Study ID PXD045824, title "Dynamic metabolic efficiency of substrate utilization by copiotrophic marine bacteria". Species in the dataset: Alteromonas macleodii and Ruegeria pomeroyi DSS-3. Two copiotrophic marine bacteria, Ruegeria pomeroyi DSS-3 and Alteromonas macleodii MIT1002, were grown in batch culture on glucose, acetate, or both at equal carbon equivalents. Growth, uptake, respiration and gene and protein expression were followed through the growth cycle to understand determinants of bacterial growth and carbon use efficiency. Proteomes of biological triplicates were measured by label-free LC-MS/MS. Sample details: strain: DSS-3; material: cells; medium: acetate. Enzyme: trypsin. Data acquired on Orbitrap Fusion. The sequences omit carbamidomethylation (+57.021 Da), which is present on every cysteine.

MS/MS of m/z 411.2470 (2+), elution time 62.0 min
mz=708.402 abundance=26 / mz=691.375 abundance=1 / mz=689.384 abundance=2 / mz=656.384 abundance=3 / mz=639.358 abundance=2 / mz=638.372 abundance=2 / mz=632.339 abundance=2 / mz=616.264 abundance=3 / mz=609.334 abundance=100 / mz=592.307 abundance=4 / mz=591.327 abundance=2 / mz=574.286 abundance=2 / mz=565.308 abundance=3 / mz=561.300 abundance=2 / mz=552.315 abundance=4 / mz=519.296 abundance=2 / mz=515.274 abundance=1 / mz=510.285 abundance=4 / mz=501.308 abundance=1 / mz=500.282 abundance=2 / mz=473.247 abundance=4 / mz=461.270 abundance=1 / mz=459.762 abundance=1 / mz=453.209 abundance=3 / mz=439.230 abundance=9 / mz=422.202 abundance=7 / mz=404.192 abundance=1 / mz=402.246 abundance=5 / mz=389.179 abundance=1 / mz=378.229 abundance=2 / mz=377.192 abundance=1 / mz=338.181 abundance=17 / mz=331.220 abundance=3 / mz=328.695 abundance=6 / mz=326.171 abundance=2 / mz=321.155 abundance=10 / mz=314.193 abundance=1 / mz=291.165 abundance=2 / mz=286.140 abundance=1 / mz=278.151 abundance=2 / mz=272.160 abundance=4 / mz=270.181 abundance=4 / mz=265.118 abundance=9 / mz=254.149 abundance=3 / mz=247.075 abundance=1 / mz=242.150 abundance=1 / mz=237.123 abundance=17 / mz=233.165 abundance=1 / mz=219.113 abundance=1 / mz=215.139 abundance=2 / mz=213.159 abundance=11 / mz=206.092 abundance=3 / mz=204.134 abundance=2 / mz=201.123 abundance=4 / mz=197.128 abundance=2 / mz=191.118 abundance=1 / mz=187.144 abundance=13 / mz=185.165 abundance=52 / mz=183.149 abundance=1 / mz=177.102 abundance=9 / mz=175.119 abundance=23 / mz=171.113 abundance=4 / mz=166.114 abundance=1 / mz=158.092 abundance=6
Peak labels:
| m/z | ion |
|---|---|
| 175.119 | y1 +R |
| 338.181 | y2 +Y |
| 439.230 | y3 +T |
| 552.315 | y4 +I |
| 609.334 | y5 +G |
| 708.402 | y6 +V |
| 213.159 | b2 +IV |
| 270.181 | b3 +G |
| 158.092 | y1-17 |
| 321.155 | y2-17 |
| 422.202 | y3-17 |
| 591.327 | y5-18 |
| 592.307 | y5-17 |
| 691.375 | y6-17 |
| 185.165 | a2 |
| 402.246 | prec-18(2+) |
| 171.113 | int. GI |
| 187.144 | int. IT-28 |
| 197.128 | int. IT-18 |
| 215.139 | int. IT |
| 237.123 | int. TY-28 |
| 254.149 | int. GIT-18 |
| 265.118 | int. TY |
| 272.160 | int. GIT |
Interpretation: IVGITYR
Estimated probability: 0.99
PTMs: none | Chemical formula: C38H64N10O10 | Precursor error: -1.5 ppm | Bonds covered: 6 of 6 | From protein: GTP pyrophosphokinase rsh (SPO3203, Q5LNK1) | Protein positions: 580-586 | Measured neutral mass: 820.479 Da | Residues whose order the peaks leave open: none